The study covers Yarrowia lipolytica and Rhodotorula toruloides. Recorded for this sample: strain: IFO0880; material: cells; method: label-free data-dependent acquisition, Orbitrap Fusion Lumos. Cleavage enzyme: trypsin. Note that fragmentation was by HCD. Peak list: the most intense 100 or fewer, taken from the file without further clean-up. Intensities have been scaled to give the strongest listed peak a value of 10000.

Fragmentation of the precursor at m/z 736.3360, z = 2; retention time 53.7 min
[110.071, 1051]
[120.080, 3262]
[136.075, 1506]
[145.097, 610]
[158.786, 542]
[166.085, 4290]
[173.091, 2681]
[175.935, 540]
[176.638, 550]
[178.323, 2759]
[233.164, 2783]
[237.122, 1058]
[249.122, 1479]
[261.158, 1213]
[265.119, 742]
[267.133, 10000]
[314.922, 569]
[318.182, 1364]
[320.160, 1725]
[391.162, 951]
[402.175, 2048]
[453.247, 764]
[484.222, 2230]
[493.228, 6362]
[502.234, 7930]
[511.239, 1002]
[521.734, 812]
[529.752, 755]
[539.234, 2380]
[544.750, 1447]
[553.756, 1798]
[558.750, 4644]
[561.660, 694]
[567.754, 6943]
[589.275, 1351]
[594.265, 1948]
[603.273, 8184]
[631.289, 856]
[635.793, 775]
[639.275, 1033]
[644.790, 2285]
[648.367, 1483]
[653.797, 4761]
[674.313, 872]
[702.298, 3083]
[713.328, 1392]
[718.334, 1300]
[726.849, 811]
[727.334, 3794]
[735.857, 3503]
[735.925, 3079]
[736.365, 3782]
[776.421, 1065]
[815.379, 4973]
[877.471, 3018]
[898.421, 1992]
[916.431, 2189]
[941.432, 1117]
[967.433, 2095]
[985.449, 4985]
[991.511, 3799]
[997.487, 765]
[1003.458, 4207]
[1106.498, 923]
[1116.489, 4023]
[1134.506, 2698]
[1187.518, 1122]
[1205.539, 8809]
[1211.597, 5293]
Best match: TYHHYLTSMATF
P(correct): 99%
Molecular formula: C68H94N16O19S | Intensity explained: 69% | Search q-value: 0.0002 | Precursor neutral mass: 1470.657 Da | Termini: one end was not made by the enzyme | Order not fixed by the main ion series: T1-Y2
Peak identities:
ion	m/z
imm. H	110.071
imm. F	120.080
imm. Y	136.075
AT-CO internal	145.097
y1	166.085
AT internal	173.091
a2	237.122
y2-H2O	249.122
b2	265.119
y2	267.133
y3-H2O	320.160
TSMA internal	391.162
b3	402.175
b8-H2O 2+	493.228
b8 2+	502.234
a4	511.239
b4	539.234
b9-H2O 2+	558.750
b9 2+	567.754
b10-H2O 2+	594.265
b10 2+	603.273
y6-H2O	639.275
b11-H2O 2+	644.790
b11 2+	653.797
b5	702.298
p-H2O 2+	727.334
b6	815.379
b7-H2O	898.421
b7	916.431
b8-H2O	985.449
b8	1003.458
a9	1106.498
b9-H2O	1116.489
b9	1134.506
b10-H2O	1187.518
b10	1205.539